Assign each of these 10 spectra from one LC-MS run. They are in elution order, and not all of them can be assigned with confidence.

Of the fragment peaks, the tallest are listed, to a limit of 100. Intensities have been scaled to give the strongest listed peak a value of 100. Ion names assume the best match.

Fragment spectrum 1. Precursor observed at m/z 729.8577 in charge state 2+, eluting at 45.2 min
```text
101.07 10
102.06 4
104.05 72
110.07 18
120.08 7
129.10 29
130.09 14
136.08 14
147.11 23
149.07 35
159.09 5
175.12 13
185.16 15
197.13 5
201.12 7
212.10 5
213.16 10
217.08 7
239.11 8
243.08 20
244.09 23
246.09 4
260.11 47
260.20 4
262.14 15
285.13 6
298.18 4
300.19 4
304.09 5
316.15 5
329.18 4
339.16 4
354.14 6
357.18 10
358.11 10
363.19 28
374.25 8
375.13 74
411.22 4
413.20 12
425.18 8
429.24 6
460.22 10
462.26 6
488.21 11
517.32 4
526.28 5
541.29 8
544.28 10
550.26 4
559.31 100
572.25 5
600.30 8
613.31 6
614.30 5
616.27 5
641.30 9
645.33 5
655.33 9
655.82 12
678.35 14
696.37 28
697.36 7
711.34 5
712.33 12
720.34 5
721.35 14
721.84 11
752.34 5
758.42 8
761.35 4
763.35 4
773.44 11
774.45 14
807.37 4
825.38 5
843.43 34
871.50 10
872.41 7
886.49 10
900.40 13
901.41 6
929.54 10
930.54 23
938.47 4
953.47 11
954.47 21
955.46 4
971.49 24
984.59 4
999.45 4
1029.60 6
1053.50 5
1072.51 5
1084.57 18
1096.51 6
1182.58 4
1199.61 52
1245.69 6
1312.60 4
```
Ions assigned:
147.11 y1+
262.14 y2+
363.19 y3+
462.26 y4+
559.31 y5+
696.37 y6+
843.43 y7+
971.49 y8+
1084.57 y9+
1199.61 y10+
600.30 y10++
260.11 b2+
375.13 b3+
488.21 b4+
616.27 b5+
763.35 b6+
900.40 b7+
1096.51 b9+
1312.60 b11+
129.10 y1-H2O+
130.09 y1-NH3+
541.29 y5-H2O+
678.35 y6-H2O+
953.47 y8-H2O+
954.47 y8-NH3+
1182.58 y10-NH3+
655.33 y11-H2O++
655.82 y11-NH3++
243.08 b2-NH3+
358.11 b3-NH3+
460.22 a4+
872.41 a7+
721.35 p-NH3++
197.13 internal PV
201.12 internal VT
217.08 internal TD
244.09 internal QD
285.13 internal FH
298.18 internal PVT
316.15 internal VTD
357.18 internal QDI
413.20 internal PVTD
101.07 imm(Q)
104.05 imm(M)
110.07 imm(H)
120.08 imm(F)
Best candidate: MQDIQFHPVTDK
Certainty: 0.99
Chemical formula: C64H99N17O20S
Monoisotopic mass: 1457.6973 Da
Neutral mass: 1457.701 Da
Residues whose order the peaks leave open: M1-Q2

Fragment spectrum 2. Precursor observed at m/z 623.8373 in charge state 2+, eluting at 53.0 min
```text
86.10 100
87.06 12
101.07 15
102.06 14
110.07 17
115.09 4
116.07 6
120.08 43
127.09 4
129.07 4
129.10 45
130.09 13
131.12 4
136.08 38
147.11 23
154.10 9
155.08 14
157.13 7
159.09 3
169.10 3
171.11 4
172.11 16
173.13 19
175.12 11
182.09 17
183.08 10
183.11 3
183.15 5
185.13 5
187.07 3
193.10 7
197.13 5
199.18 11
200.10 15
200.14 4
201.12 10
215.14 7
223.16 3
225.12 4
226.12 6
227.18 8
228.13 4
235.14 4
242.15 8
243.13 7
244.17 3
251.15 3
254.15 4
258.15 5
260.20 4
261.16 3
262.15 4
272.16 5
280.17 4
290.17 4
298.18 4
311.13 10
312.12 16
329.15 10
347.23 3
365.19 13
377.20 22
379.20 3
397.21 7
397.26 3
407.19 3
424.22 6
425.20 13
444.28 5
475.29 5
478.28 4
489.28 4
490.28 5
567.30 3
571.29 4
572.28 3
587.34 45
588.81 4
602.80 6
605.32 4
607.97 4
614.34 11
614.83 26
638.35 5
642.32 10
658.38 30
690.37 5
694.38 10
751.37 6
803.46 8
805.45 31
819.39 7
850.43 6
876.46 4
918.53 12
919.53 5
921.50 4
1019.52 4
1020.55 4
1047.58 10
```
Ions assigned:
147.11 y1+
290.17 y2+
377.20 y3+
490.28 y4+
587.34 y5+
658.38 y6+
805.45 y7+
918.53 y8+
1047.58 y9+
200.10 b2+
329.15 b3+
129.10 y1-H2O+
130.09 y1-NH3+
272.16 y2-H2O+
182.09 b2-H2O+
183.08 b2-NH3+
311.13 b3-H2O+
312.12 b3-NH3+
424.22 b4-H2O+
425.20 b4-NH3+
571.29 b5-H2O+
642.32 b6-H2O+
101.07 a1+
172.11 a2+
614.83 p-H2O++
169.10 internal AP
173.13 internal IS-CO
183.11 internal IS-H2O
201.12 internal IS
215.14 internal EL-CO
225.12 internal EL-H2O
243.13 internal EL
261.16 internal LF
280.17 internal PIS-H2O
298.18 internal PIS
86.10 imm(L/I)
102.06 imm(E)
120.08 imm(F)
Best candidate: QAELFAPISE(me)K
Certainty: 0.90
Chemical formula: C57H91N13O18
Monoisotopic mass: 1245.6605 Da
Neutral mass: 1245.660 Da
Residues whose order the peaks leave open: Q1-A2

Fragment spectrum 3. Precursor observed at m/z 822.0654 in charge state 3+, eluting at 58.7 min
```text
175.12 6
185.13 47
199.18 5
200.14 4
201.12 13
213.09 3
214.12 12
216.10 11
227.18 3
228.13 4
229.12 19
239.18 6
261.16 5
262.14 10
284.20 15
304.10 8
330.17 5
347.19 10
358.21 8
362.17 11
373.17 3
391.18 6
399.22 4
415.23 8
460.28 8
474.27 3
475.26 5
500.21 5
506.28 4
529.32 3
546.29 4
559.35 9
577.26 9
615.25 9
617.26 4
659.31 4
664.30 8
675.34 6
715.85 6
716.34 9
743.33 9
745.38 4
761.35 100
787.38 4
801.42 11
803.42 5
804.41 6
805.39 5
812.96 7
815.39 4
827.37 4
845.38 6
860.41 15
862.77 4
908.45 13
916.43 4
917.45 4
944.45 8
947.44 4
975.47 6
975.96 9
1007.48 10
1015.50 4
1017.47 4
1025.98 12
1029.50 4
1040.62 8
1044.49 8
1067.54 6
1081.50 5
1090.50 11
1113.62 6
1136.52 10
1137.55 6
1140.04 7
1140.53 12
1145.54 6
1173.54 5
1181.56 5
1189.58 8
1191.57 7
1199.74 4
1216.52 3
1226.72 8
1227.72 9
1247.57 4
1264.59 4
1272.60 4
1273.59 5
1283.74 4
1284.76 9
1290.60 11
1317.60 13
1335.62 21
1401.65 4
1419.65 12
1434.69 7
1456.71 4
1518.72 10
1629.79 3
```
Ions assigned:
262.14 y2+
391.18 y3+
577.26 y4+
664.30 y5+
761.35 y6+
860.41 y7+
1007.48 y8+
1136.52 y9+
1264.59 y10+
1335.62 y11+
1434.69 y12+
975.47 y17++
1025.98 y18++
1090.50 y19++
1140.04 y20++
185.13 b2+
284.20 b3+
1029.50 b10+
1456.71 b14+
373.17 y3-H2O+
743.33 y6-H2O+
1247.57 y10-NH3+
1317.60 y11-H2O+
659.31 y11-H2O++
1017.47 y18-NH3++
1081.50 y19-H2O++
201.12 internal VE-CO
229.12 internal VE
330.17 internal VET
500.21 internal PSWE
975.96 y17++ isotope
1140.53 y20++ isotope
Best candidate: AIVETGYTGHVAQEFVPSWEDK as its M+1 isotope
Certainty: 0.99
Chemical formula: C112H163N27O36
Monoisotopic mass: 2462.1754 Da
Neutral mass: 2463.174 Da (M+1 peak)
Residues whose order the peaks leave open: A1-I2, G6-H10, D21-K22

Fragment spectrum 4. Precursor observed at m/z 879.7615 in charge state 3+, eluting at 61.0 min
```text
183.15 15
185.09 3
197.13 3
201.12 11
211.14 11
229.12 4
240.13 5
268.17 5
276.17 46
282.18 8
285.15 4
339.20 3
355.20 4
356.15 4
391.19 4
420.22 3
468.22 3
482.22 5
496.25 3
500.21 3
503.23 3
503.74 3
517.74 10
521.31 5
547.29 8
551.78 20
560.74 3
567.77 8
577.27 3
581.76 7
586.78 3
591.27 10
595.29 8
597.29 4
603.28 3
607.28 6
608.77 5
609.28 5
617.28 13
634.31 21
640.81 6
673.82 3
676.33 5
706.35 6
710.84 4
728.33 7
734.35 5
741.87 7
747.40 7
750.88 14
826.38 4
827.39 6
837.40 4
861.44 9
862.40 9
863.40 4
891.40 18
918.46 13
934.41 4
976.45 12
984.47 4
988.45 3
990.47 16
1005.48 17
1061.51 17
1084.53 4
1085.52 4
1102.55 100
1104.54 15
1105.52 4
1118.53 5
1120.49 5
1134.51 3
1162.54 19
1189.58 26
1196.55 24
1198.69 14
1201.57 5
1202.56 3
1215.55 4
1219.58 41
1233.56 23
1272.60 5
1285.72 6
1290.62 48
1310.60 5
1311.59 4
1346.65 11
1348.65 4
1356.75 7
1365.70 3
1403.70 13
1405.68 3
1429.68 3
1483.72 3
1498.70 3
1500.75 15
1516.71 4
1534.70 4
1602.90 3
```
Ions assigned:
276.17 y2+
391.19 y3+
547.29 y5+
634.31 y6+
747.40 y7+
861.44 y8+
918.46 y9+
1005.48 y10+
1102.55 y11+
551.78 y11++
1189.58 y12+
595.29 y12++
1290.62 y13+
1403.70 y14+
229.12 b2+
734.35 b7+
862.40 b8+
976.45 b9+
1162.54 b10+
581.76 b10++
1233.56 b11+
617.28 b11++
1346.65 b12+
673.82 b12++
1084.53 y11-H2O+
1085.52 y11-NH3+
586.78 y12-NH3++
1272.60 y13-H2O+
1061.51 y20-NH3++
1215.55 b11-H2O+
608.77 b11-NH3++
1429.68 b13-H2O+
1516.71 b14-H2O+
201.12 a2+
706.35 a7+
185.09 internal SP
285.15 internal GNL
356.15 internal PSGN
Best candidate: DIN(deam)GPHVQNWALTSPSGNLSGVDTR as its M+1 isotope
Certainty: 0.90
Chemical formula: C112H174N34O40
Monoisotopic mass: 2635.2627 Da
Neutral mass: 2636.263 Da (M+1 peak)
Residues whose order the peaks leave open: D1-I2, N3-V7, G21-V22, T24-R25

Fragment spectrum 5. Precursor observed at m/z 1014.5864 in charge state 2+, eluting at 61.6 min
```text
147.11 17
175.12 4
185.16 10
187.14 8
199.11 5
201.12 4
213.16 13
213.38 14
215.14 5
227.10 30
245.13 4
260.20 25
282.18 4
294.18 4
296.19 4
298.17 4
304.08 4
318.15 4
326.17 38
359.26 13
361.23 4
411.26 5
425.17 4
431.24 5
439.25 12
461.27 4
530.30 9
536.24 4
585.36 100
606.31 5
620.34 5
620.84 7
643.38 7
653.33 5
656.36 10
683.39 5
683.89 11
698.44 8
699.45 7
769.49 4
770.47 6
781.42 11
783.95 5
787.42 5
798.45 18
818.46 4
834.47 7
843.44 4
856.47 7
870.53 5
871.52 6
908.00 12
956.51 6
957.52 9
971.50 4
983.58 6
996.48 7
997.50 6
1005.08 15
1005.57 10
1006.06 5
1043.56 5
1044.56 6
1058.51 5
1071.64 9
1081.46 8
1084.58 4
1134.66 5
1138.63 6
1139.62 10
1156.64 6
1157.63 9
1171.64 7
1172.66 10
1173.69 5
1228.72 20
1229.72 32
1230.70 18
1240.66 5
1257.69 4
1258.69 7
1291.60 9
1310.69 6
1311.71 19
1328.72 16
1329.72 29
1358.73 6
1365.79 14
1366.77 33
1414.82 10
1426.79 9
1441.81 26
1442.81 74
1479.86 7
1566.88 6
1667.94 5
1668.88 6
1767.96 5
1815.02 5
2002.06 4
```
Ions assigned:
147.11 y1+
260.20 y2+
359.26 y3+
585.36 y5+
698.44 y6+
769.49 y7+
870.53 y8+
1228.72 y12+
1365.79 y13+
683.39 y13++
213.16 b2+
461.27 b4+
798.45 b7+
956.51 b9+
1043.56 b10+
1156.64 b11+
1257.69 b12+
1328.72 b13+
1441.81 b14+
834.47 b16++
530.30 b5-H2O+
643.38 b6-H2O+
1138.63 b11-H2O+
620.34 b12-H2O++
185.16 a2+
1005.08 p-NH3++
282.18 internal AIP
326.17 internal PEV
439.25 internal IPEV
620.84 b12-H2O++ isotope
683.89 y13++ isotope
957.52 b9+ isotope
1044.56 b10+ isotope
1157.63 b11+ isotope
1229.72 y12+ isotope
1258.69 b12+ isotope
1329.72 b13+ isotope
1442.81 b14+ isotope
Best candidate: IVFTSLHGTSITAIPEVLK as its M+2 isotope
Certainty: 0.99
Chemical formula: C94H156N22O27
Monoisotopic mass: 2025.1510 Da
Neutral mass: 2027.158 Da (M+2 peak)
Residues whose order the peaks leave open: I1-V2, F3-T4, S5-L6, G8-T9, P15-E16

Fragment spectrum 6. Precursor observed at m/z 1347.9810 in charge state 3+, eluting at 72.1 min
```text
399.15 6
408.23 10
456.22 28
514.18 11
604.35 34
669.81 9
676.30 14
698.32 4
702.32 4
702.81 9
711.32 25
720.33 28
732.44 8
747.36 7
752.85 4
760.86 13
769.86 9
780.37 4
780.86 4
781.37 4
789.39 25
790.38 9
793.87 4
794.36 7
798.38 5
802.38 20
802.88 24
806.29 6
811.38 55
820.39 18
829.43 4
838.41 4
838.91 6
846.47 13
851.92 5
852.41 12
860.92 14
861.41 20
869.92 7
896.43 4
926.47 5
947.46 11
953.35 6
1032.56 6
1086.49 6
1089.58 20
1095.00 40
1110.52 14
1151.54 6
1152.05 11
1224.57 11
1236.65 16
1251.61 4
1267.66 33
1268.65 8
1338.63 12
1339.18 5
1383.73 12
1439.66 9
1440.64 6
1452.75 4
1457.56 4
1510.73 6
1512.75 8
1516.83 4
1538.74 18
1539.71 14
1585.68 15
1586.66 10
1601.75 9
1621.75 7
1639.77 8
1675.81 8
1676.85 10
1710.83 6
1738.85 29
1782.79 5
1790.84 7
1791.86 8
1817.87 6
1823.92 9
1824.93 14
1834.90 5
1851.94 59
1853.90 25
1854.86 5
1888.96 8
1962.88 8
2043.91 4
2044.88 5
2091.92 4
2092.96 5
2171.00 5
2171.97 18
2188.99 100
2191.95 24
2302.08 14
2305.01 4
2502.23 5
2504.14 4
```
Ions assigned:
408.23 y3+
604.35 y5+
732.44 y6+
1032.56 y8+
1089.58 y9+
1236.65 y10+
1383.73 y11+
1512.75 y12+
1675.81 y13+
838.41 y13++
1790.84 y14+
1962.88 y16+
2091.92 y17+
2188.99 y18+
1095.00 y18++
2302.08 y19+
1151.54 y19++
2502.23 y21+
1251.61 y21++
456.22 b4+
676.30 b6+
789.39 b7+
947.46 b9+
1110.52 b10+
1224.57 b11+
1338.63 b12+
669.81 b12++
1439.66 b13+
720.33 b13++
1538.74 b14+
769.86 b14++
1639.77 b15+
820.39 b15++
1738.85 b16+
869.92 b16++
1851.94 b17+
926.47 b17++
2171.00 y18-H2O+
2171.97 y18-NH3+
1086.49 y18-NH3++
711.32 b13-H2O++
760.86 b14-H2O++
1621.75 b15-H2O+
811.38 b15-H2O++
860.92 b16-H2O++
861.41 b16-NH3++
1834.90 b17-NH3+
1510.73 a14+
1823.92 a17+
399.15 internal PEGD
514.18 internal PEGDD
838.91 y13++ isotope
1152.05 y19++ isotope
1824.93 a17+ isotope
Best candidate: SRPDGYLGTYNNTVTVIPEGDDYEFFGWNKPVFNK as its M+2 isotope
Certainty: 0.99
Chemical formula: C186H263N45O57
Monoisotopic mass: 4038.9064 Da
Neutral mass: 4040.921 Da (M+2 peak)
Residues whose order the peaks leave open: S1-D4, G5-Y6, G8-T9, G20-D21, W28-N29, P31-V32, F33-K35

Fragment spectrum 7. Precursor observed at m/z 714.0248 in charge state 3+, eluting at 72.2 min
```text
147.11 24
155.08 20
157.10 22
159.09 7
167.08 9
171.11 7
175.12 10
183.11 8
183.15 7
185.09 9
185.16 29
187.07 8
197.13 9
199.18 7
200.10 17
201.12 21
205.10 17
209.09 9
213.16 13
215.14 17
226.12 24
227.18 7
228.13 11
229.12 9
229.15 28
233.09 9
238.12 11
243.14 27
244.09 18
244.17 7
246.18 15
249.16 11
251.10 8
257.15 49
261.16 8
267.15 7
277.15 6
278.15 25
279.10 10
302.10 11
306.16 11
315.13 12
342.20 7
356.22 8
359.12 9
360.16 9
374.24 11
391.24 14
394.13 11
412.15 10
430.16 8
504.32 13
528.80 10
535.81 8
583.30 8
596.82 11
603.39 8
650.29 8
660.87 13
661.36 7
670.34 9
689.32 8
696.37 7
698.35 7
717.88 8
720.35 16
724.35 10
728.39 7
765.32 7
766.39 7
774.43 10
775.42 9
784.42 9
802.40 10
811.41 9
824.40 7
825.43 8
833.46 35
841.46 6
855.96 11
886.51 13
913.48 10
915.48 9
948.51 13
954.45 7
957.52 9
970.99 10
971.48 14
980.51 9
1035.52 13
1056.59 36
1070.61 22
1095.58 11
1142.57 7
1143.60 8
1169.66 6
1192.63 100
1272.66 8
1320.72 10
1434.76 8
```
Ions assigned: no assignments
Best candidate: unassigned
Neutral mass: 2139.053 Da

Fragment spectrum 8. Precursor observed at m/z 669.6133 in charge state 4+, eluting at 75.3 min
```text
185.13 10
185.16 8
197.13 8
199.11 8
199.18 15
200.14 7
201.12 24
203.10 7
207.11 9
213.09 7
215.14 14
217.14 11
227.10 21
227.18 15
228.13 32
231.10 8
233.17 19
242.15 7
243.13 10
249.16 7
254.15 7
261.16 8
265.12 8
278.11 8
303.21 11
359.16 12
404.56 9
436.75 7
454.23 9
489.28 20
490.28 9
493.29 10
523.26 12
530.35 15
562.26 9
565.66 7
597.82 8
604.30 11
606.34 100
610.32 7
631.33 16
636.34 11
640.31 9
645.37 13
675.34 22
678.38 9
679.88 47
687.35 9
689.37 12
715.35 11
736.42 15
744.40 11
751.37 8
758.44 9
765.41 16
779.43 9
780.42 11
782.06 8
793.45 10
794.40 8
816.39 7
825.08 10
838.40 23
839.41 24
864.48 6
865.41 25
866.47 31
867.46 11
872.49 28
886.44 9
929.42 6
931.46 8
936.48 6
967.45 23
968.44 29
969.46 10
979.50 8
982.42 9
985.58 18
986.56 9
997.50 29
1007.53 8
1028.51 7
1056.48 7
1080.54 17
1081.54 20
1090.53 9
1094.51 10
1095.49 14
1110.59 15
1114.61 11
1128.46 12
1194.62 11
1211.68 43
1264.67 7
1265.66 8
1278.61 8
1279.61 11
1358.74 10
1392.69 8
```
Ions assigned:
530.35 y4+
645.37 y5+
758.44 y6+
872.49 y7+
436.75 y7++
985.58 y8+
493.29 y8++
1114.61 y9+
1211.68 y10+
606.34 y10++
404.56 y10+++
1358.74 y11+
679.88 y11++
736.42 y12++
562.26 b5+
1090.53 b10+
597.82 y10-NH3++
715.35 b7-NH3+
816.39 b8-NH3+
359.16 internal TEQ
454.23 internal PEIN
Best candidate: GNYNLGITEQIIFPEINIDKINR as its M+1 isotope
Certainty: 0.95
Chemical formula: C120H192N32O37
Monoisotopic mass: 2673.4126 Da
Neutral mass: 2674.424 Da (M+1 peak)
Residues whose order the peaks leave open: G1-L5, G6-Q10, K20-R23

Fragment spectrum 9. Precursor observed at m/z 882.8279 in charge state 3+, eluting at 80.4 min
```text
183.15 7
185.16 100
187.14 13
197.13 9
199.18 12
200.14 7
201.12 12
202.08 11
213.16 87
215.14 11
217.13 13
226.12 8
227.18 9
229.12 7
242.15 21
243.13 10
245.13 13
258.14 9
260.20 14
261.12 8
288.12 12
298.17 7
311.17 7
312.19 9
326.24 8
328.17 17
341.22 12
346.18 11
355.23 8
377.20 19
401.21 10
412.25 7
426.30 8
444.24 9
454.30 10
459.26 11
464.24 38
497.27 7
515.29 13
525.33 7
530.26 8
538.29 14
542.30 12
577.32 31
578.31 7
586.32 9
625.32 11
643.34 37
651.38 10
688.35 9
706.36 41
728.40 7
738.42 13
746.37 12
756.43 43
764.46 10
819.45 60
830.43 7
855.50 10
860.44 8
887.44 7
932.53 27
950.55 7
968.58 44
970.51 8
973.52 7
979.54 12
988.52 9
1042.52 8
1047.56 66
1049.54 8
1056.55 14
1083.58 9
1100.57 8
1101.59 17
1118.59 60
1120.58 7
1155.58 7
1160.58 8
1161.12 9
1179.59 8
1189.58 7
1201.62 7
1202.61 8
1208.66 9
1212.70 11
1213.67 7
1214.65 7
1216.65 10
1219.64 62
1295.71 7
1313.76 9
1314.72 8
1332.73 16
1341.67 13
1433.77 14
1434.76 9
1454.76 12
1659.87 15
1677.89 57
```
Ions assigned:
377.20 y3+
464.24 y4+
577.32 y5+
706.36 y6+
819.45 y7+
932.53 y8+
1047.56 y9+
1118.59 y10+
1219.64 y11+
1332.73 y12+
1433.77 y13+
1677.89 y15+
213.16 b2+
326.24 b3+
454.30 b5+
855.50 b9+
968.58 b10+
1212.70 b12+
258.14 y2-H2O+
688.35 y6-H2O+
1202.61 y11-NH3+
1314.72 y12-H2O+
185.16 a2+
187.14 internal TL-CO
197.13 internal TL-H2O
199.18 internal II-CO
201.12 internal LS
215.14 internal TL
217.13 internal PF-CO
227.18 internal II
229.12 internal DI
242.15 internal LGA
243.13 internal IE
245.13 internal PF
288.12 internal TAD
328.17 internal PFT-H2O
341.22 internal VLGA
346.18 internal PFT
401.21 internal LTAD
444.24 internal SDKL
459.26 internal LPFT
Best candidate: LVLGAASDKLPFTLTADIIELSTEK as its M+1 isotope
Certainty: 0.99
Chemical formula: C120H201N27O39
Monoisotopic mass: 2644.4575 Da
Neutral mass: 2645.462 Da (M+1 peak)
Residues whose order the peaks leave open: L1-V2, G4-A5, A6-K9, P11-F12, T23-K25

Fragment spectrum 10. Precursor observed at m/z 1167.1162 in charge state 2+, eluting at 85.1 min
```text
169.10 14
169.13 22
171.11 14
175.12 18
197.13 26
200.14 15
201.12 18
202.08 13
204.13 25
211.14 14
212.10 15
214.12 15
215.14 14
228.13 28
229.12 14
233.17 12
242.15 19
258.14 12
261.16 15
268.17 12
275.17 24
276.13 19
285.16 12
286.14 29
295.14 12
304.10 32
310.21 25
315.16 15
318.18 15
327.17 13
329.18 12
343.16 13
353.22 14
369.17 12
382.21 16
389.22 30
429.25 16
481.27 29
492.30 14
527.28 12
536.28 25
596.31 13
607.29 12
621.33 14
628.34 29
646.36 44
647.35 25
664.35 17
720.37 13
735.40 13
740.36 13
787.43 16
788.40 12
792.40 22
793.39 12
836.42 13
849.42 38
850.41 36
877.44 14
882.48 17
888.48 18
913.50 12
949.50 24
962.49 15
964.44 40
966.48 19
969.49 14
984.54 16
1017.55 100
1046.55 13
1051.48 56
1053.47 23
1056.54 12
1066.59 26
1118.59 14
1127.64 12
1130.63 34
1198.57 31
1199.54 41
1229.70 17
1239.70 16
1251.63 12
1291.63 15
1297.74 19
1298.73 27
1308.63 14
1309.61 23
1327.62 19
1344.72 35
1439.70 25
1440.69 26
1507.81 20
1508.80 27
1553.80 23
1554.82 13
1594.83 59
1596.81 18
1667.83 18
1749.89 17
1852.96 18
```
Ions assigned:
175.12 y1+
492.30 y4+
621.33 y5+
1017.55 y8+
1130.63 y9+
1229.70 y10+
1344.72 y11+
1507.81 y12+
1594.83 y13+
261.16 b2+
318.18 b3+
664.35 y11-NH3++
607.29 b6-H2O+
720.37 b7-H2O+
233.17 a2+
1508.80 y12+ isotope
Best candidate: LFGYGSISYDVLPWLEIFGR as its M+1 isotope
Certainty: 0.90
Chemical formula: C114H162N24O29
Monoisotopic mass: 2331.1940 Da
Neutral mass: 2332.218 Da (M+1 peak)
Residues whose order the peaks leave open: L1-F2, Y4-I7, P13-L15, I17-G19

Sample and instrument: Species: Maribacter sp. MAR_2009_72. The study asks how particle-associated Maribacter strains degrade laminarin without a canonical polysaccharide utilization locus. Maribacter sp. MAR_2009_72 was grown on limiting casamino acids alone or with added laminarin, glucose or galactose, in triplicate cultures, and whole-cell proteomes were compared. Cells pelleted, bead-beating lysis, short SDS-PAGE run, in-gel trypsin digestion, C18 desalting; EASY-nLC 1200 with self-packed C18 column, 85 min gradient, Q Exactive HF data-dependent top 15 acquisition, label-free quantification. Conditions of this sample: strain: MAR_2009_72 (DSM 29384); material: cells; medium: HaHa_100V with 0.3 g/L casamino acids; treatment: galactose; dose: 2 g/L; time: harvest at OD600 0.25. The protein sample was treated with trypsin for digestion. Instrument = Q Exactive HF; fragmentation = HCD.